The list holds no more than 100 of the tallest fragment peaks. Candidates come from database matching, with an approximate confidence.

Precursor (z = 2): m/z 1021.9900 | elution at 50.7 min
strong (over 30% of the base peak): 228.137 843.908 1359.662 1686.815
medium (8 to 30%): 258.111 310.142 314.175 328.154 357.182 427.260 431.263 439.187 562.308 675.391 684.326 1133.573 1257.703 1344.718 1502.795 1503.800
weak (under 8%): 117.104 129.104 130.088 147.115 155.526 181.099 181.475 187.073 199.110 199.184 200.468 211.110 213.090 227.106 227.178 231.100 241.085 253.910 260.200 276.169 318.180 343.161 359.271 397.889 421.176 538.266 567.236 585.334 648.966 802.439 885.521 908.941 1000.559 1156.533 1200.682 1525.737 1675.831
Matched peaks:
* 147.115 = y1
* 318.180 = y3
* 431.263 = y4
* 562.308 = y5
* 675.391 = y6
* 1133.573 = y10
* 1359.662 = y12
* 1686.815 = y15
* 843.908 = y15^2
* 228.137 = b2
* 357.182 = b3
* 684.326 = b6
* 129.104 = y1-H2O
* 130.088 = y1-NH3
* 211.110 = b2-NH3
* 181.099 = int(PT-H2O)
* 199.110 = int(PT)
* 213.090 = int(TE-H2O)
* 227.106 = int(EP)
* 231.100 = int(TE)
* 258.111 = int(QE)
* 310.142 = int(EPT-H2O)
* 328.154 = int(EPT)
Peptide: VQEPTEPEDDLDIMLGNK [confident]
PTMs: none; Chemical formula: C86H139N21O34S; Theoretical neutral mass: 2041.9514 Da; From protein: Eukaryotic translation initiation factor 2 subunit 2 (EIF2S2, P20042); Precursor neutral mass: 2041.965 Da; Residues whose order the peaks leave open: V1-Q2, P4-E6, P7-E8, D9-D12, G16-N17

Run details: This one is from Homo sapiens. The peptide ions were fragmented by HCD.